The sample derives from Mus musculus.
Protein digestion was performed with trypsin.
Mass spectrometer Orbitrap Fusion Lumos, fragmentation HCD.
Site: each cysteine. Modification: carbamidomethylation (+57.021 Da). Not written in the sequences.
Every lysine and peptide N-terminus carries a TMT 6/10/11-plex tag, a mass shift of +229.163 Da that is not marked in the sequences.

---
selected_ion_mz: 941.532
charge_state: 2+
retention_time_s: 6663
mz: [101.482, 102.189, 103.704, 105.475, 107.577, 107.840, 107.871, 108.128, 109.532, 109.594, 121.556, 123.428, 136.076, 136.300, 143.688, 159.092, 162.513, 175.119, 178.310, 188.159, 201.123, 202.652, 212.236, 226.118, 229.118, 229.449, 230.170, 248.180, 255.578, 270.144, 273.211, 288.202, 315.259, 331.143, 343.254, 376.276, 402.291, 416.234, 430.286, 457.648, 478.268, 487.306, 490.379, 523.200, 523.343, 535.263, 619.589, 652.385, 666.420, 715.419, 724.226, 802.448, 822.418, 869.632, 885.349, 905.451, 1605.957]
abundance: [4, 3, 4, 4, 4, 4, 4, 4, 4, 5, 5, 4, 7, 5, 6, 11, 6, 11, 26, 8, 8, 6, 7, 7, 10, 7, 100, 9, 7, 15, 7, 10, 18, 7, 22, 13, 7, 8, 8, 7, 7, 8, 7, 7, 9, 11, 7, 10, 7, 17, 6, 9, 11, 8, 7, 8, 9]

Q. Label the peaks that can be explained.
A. 230.170 (whole tag), 343.254 (b1), 315.259 (a1), 715.419 (b5), 376.276 (y1), 652.385 (y3), 802.448 (b6), 523.343 (y2), 430.286 (b2), 402.291 (a2)

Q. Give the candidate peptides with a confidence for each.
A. LSVGESISLDEFK - near certain

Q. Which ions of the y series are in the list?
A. y1, y2 and y3.

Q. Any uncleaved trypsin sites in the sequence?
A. No missed cleavages.

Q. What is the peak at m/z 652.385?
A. mz=652.385; ion=y3; description=the last 3 residues (EFK), charge 1+